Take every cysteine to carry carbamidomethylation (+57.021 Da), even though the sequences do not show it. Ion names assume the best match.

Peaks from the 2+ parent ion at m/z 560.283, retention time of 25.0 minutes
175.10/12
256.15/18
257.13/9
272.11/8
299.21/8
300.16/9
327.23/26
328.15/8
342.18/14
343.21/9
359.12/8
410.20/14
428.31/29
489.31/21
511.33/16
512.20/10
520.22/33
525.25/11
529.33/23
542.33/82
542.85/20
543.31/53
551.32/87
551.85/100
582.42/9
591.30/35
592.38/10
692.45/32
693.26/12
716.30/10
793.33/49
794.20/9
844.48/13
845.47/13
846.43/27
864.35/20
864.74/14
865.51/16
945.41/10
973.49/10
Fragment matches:
175.10	y1
520.22	y4
591.30	y5
692.45	y6
793.33	y7
864.35	y8
489.31	y9^2+
525.25	y10^2+
256.15	b3
327.23	b4
428.31	b5
529.33	b6
844.48	b9
945.41	b10
846.43	y8-H2O
410.20	b5-H2O
511.33	b6-H2O
582.42	b7-H2O
299.21	a4
551.32	precursor-H2O^2+
592.38	y5 13C
693.26	y6 13C
794.20	y7 13C
Suggested sequence: AAIATTADETR, firm
Modified residues: none
Molecular formula: C45H78N14O19
Order not fixed by the main ion series: D8-E9

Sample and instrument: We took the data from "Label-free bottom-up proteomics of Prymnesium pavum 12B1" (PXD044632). The biological material was derived from Prymnesium parvum. Proteins were cut into peptides with trypsin. The instrument in this experiment was Orbitrap Fusion; ions were fragmented by CID. The fragment scans are low resolution (about ±0.5 m/z).